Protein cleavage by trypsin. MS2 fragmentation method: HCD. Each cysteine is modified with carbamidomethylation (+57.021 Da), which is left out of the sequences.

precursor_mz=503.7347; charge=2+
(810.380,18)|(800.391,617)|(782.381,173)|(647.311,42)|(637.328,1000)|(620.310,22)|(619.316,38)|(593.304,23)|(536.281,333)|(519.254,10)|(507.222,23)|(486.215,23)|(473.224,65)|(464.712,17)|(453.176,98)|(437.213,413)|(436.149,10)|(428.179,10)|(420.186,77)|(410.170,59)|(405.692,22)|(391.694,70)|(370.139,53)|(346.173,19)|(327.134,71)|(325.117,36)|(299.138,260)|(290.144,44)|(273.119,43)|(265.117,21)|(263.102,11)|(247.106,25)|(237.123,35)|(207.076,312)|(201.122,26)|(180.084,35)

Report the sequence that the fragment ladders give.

The precursor ion at m/z 503.7347 carries charge 2+, so its neutral mass is 1005.455 Da.

Stepping through the y ions from the C-terminus, beginning from water plus a proton (19.018):
y2 290.144: +271.126 = maybe D + R; order not shown
y3 437.213: +147.069 = F
y4 536.281: +99.068 = V
y5 637.328: +101.047 = T
y6 800.391: +163.063 = Y
From the end of the y ladder to the whole peptide (MH+): 206.07 = Y with the terminal +43.01

b ions read from the N-terminal end; the starting point is a proton (1.007):
b1 207.076: +206.069 = Y with the terminal +43.01
b2 370.139: +163.063 = Y

Putting the steps together: (+43.01)-YYTVF{271.126}. This is not a full sequence.

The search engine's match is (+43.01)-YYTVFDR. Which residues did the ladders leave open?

- DR: calculated 271.128, observed 271.126
The whole peptide comes to 1005.456 Da, against 1005.455 measured.

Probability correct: 0.99
Labelled peaks: internal-TV at 201.12; b1 at 207.08; internal-YT-CO at 237.12; internal-YT-H2O at 247.11; internal-FD at 263.10; internal-YT at 265.12; y2-NH3 at 273.12; y2 at 290.14; b2 at 370.14; y6-H2O^2+ at 391.69; y3-NH3 at 420.19; y3 at 437.21; b3-H2O at 453.18; y4-NH3 at 519.25; y4 at 536.28; y5-H2O at 619.32; y5 at 637.33; y6-H2O at 782.38; y6 at 800.39